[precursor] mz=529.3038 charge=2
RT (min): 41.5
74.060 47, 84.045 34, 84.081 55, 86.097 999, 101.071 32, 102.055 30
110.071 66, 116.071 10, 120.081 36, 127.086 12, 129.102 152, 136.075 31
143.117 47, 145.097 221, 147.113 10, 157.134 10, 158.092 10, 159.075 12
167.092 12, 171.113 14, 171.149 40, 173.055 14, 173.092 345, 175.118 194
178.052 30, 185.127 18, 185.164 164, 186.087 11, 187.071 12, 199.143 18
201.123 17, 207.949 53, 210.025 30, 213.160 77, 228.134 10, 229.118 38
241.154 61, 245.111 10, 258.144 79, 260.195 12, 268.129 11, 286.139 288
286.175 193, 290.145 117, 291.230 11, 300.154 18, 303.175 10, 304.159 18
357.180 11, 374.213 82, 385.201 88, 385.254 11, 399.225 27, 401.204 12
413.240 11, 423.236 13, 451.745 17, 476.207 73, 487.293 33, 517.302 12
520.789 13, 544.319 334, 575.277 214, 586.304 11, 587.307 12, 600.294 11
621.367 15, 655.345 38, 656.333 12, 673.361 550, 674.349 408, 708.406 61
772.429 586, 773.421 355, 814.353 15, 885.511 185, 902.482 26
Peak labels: [(74.060, "a1"), (84.045, "imm E-18"), (86.097, "imm L/I"), (101.071, "imm Q"), (102.055, "imm E"), (143.117, "int(GL-28)"), (145.097, "a2"), (157.134, "int(AI-28)"), (158.092, "y1-17"), (159.075, "int(EG-28)"), (171.113, "int(GL)"), (173.092, "b2"), (175.118, "y1"), (185.127, "int(AI)"), (185.164, "int(IV-28)"), (187.071, "int(EG)"), (201.123, "int(VE-28)"), (213.160, "int(IV)"), (229.118, "int(VE)"), (286.175, "b3"), (300.154, "int(EGL)"), (303.175, "y2"), (374.213, "y3"), (399.225, "int(IVEG)"), (413.240, "int(AIVE)"), (487.293, "y4"), (520.789, "p-17^2"), (544.319, "y5"), (655.345, "y6-18"), (656.333, "y6-17"), (673.361, "y6"), (772.429, "y7"), (885.511, "y8")]
Best match: TAIVEGLAQR
Confidence: 0.99
Molecular formula: C45H80N14O15; Theoretical neutral mass: 1056.5928 Da; Precursor mass error: +0.3 ppm; Share of listed intensity explained: 63%; Bonds covered: 8 of 9; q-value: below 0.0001; Stretches of unproven order: T1-A2
Probable second peptide in the scan: DGLVVVADDR [z=2] - b2 173.055, b3 286.139, y2 290.145, y4 476.207, y5 575.277, y6 674.349

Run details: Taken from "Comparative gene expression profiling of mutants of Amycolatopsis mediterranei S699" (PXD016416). The sample derives from Amycolatopsis mediterranei S699. The sample: material: cells. Proteolysis: trypsin. The experiment used Q Exactive as its mass spectrometer.